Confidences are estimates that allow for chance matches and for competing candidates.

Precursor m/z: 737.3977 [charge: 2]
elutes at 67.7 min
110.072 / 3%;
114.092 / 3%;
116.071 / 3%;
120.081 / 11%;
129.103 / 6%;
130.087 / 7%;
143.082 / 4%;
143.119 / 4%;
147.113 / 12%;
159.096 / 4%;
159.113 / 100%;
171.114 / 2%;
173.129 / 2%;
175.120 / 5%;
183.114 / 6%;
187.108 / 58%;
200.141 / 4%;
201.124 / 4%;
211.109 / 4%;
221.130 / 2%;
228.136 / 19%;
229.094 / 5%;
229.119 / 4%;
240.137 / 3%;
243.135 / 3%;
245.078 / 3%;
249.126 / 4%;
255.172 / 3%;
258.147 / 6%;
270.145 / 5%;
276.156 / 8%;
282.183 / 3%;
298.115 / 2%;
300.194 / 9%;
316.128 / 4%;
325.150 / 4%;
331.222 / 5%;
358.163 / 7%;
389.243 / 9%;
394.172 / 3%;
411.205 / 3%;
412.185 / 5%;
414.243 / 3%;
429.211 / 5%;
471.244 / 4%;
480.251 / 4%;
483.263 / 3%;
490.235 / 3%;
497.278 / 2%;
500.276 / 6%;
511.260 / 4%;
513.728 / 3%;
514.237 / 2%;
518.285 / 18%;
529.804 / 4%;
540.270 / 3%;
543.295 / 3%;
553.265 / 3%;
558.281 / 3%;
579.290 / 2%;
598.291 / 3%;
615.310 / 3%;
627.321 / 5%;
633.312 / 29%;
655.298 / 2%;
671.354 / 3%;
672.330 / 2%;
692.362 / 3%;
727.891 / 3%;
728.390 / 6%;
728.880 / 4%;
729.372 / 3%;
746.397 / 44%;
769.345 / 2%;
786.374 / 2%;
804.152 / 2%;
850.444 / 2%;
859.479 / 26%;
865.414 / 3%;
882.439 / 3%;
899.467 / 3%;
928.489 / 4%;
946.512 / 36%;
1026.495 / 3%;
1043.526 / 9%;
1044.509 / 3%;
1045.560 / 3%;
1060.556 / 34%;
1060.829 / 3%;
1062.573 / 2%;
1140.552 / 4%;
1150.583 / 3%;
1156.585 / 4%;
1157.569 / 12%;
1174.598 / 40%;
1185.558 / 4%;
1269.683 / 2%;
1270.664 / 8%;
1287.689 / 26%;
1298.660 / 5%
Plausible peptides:
* SVLNNSLLDELEK | 99%
Formula: C63H108N16O24 | Calculated monoisotopic mass: 1472.7722 Da | Precursor error: +5.8 ppm | Share of listed intensity explained: 76% | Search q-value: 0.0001 | From protein: Kynurenine 3-monooxygenase (BNA4, P38169) | Measured neutral mass: 1472.781 Da | Residues whose order the peaks leave open: S1-V2
Ion assignments:
- 147.113: y1
- 276.156: y2
- 389.243: y3
- 518.285: y4
- 633.312: y5
- 746.397: y6
- 859.479: y7
- 946.512: y8
- 1060.556: y9
- 1174.598: y10
- 1287.689: y11
- 187.108: b2
- 300.194: b3
- 615.310: b6
- 728.390: b7
- 129.103: y1-H2O
- 130.087: y1-NH3
- 258.147: y2-H2O
- 500.276: y4-H2O
- 729.372: y6-NH3
- 1043.526: y9-NH3
- 1156.585: y10-H2O
- 1157.569: y10-NH3
- 579.290: y10-NH3++
- 1269.683: y11-H2O
- 1270.664: y11-NH3
- 282.183: b3-H2O
- 598.291: b6-NH3
- 159.113: a2
- 728.880: precursor-NH3++
- 173.129: internal SL-CO
- 183.114: internal SL-H2O
- 200.141: internal LN-CO
- 201.124: internal SL
- 228.136: internal LN
- 229.094: internal NN
- 229.119: internal LD
- 243.135: internal EL
- 245.078: internal DE
- 298.115: internal NNS-H2O
- 316.128: internal NNS
- 358.163: internal LDE
- 429.211: internal LNNS
- 471.244: internal LLDE

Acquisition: In terms of species, the sample is from Saccharomyces cerevisiae. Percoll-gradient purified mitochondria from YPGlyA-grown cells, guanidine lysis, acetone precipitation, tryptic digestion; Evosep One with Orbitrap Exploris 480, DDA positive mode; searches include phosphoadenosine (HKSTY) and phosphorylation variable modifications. The digest was prepared with trypsin. Fragmentation | HCD.